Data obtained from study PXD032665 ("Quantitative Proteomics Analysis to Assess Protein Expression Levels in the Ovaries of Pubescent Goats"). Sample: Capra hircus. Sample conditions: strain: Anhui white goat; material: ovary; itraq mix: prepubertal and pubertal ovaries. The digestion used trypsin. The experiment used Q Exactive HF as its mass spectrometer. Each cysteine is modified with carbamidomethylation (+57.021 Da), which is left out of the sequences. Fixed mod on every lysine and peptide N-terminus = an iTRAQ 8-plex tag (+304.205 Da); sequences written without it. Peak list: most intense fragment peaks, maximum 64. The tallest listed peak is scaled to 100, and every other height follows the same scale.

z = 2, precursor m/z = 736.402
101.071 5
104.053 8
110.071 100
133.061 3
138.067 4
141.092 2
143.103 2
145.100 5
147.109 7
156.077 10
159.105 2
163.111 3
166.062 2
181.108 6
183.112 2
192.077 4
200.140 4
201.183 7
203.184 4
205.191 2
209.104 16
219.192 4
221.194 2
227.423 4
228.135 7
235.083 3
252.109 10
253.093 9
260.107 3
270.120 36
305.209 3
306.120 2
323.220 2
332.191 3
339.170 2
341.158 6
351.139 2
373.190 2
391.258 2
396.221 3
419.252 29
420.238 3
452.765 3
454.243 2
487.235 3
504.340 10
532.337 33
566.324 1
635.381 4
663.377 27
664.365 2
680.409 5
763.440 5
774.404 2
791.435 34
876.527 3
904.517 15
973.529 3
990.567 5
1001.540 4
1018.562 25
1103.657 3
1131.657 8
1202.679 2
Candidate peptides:
* NLMQLNLAHN	0.99
Mods: only the fixed ones | Intensity explained: 81% | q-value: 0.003 | Source protein: Proline and arginine rich end leucine rich repeat protein (PRELP, A0A8C2R371) | Organism: Capra hircus | Observed mass: 1470.789 Da | Order not shown by the fragments: none
Fragment matches:
ion	m/z
imm. H	110.071
y2	270.120
b4	791.435
b2	532.337
b1	419.252
b3	663.377
b6	1018.562
internal AH	209.104
b5	904.517
y2-18	252.109
a2	504.340
y2-17	253.093
imm. M	104.053
b7	1131.657
internal LN	228.135
y3	341.158
internal AH-28	181.108
imm. Q	101.071
a6	990.567
a4	763.440
a3	635.381
b6-17	1001.540
internal LN-28	200.140
internal MQ	260.107
intact tag	305.209
a7	1103.657
a5	876.527
y1	133.061
internal MQLN	487.235
b8	1202.679
a1	391.258
internal LMQ	373.190
b4-17	774.404
y4	454.243